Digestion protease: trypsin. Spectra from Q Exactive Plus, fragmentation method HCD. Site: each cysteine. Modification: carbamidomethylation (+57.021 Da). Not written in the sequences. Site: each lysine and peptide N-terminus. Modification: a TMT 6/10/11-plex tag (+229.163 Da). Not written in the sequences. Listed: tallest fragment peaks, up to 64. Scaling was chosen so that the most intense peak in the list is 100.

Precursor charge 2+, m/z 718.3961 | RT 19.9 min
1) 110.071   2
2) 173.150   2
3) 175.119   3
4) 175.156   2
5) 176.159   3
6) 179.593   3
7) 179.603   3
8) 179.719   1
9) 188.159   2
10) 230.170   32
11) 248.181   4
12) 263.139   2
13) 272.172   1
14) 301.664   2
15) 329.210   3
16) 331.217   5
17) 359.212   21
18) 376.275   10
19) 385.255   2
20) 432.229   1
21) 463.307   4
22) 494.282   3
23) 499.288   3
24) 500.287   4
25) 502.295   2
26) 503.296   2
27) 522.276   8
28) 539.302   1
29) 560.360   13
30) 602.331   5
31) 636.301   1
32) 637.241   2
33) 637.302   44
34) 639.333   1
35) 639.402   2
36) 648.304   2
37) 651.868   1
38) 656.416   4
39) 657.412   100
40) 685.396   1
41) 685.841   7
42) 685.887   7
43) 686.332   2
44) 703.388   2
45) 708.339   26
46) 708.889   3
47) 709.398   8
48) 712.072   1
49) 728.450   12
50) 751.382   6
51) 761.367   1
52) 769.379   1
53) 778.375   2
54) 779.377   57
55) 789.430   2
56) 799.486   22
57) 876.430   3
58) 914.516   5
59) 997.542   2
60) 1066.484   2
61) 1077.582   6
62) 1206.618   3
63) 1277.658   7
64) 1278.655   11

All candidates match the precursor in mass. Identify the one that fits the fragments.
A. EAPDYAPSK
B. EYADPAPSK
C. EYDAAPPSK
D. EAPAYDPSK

C, peptide EYDAAPPSK. For the b and y ions, the match counts are 7 for A, 11 for B, 15 for C and 7 for D.

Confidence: very high, 99%
Assignments:
230.17  whole tag
329.21  y4²⁺
331.22  a1
359.21  b1
376.28  y1
463.31  y2
494.28  a2
522.28  b2
560.36  y3
637.30  b3
639.40  y4-H2O
657.41  y4
708.34  b4
728.45  y5
751.38  a5
761.37  b5-H2O
779.38  b5
799.49  y6
876.43  b6
914.52  y7
1077.58  y8